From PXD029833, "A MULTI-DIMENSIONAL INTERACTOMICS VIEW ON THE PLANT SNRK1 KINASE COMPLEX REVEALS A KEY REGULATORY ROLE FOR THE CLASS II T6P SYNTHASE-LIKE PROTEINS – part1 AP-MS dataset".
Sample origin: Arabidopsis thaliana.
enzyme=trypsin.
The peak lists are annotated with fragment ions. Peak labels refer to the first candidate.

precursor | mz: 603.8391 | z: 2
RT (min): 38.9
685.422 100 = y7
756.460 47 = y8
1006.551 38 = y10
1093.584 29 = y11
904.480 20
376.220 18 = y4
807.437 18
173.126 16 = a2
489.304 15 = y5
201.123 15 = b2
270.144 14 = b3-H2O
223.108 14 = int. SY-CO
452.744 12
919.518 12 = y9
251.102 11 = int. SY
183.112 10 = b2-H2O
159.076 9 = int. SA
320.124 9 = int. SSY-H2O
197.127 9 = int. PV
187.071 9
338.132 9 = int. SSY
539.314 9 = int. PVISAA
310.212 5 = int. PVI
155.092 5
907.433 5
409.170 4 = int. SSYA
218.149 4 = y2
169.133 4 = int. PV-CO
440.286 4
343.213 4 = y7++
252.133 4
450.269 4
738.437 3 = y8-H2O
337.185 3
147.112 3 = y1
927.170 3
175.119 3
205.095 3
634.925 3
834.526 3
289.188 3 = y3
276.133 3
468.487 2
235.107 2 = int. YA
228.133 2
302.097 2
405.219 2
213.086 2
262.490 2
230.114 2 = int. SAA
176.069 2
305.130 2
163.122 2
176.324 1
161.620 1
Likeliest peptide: LSSYAPVISAAK (0.99)
Elemental formula: C55H91N13O17 | Monoisotopic mass: 1205.6656 Da | Precursor mass error: -1.6 ppm | Explained intensity: 78% | Specificity: one end was not made by the enzyme